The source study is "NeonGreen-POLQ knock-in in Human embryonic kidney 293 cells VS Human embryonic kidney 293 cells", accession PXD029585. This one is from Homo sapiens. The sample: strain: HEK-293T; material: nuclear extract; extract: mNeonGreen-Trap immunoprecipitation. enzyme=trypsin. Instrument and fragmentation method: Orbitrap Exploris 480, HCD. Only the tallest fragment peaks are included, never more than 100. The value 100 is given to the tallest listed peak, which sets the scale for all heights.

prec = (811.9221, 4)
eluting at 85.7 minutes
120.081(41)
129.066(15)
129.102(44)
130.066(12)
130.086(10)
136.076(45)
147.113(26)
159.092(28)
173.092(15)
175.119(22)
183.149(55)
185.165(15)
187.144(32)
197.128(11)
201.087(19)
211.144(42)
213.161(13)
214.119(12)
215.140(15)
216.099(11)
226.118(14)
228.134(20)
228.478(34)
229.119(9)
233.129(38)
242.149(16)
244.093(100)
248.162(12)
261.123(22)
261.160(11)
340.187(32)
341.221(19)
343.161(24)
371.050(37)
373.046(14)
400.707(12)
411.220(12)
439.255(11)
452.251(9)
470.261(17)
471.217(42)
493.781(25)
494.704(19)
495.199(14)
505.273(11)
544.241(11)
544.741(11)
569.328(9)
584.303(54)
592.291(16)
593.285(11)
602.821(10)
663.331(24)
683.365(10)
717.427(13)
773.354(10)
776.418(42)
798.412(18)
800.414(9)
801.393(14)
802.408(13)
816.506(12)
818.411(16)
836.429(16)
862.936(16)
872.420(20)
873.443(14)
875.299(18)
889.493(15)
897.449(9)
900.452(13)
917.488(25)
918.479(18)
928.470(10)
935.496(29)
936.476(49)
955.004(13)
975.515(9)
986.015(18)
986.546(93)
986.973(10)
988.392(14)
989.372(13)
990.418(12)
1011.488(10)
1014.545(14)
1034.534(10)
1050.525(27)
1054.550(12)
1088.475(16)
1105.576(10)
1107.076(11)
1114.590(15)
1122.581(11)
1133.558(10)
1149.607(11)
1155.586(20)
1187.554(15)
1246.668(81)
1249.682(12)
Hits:
#1 QQLHDITVPLEVFEYIDQGRNPQLYTK 90%
Molecular formula: C147H226N38O45; Monoisotopic mass: 3243.6564 Da; Matched intensity: 30%; Cleavages seen: 12 of 26; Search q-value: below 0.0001; Protein: Mediator of RNA polymerase II transcription subunit 10 (MED10, Q9BTT4); Measured neutral mass: 3243.659 Da; Residues the ladder does not order: Q1-T7, Y15-D17, Q18-L24
Assignments: y21-H2O^2 at 1246.668, y15^2 at 936.476, imm(Y) at 136.076, y1-H2O at 129.102, imm(F) at 120.081, internal PLE at 340.187, b8 at 935.496, y17^2 at 1050.525, y1 at 147.113, b8-H2O at 917.488, y19^2 at 1155.586, y16^2 at 986.015, b8-NH3 at 918.479, y13^2 at 798.412, b7-H2O at 818.411, b7 at 836.429, y14^2 at 862.936, b9-H2O at 1014.545, b16-NH3^2 at 955.004, y2 at 248.162, y3 at 411.220, internal VPLE at 439.255, y18^2 at 1107.076, y10^2 at 602.821, y1-NH3 at 130.086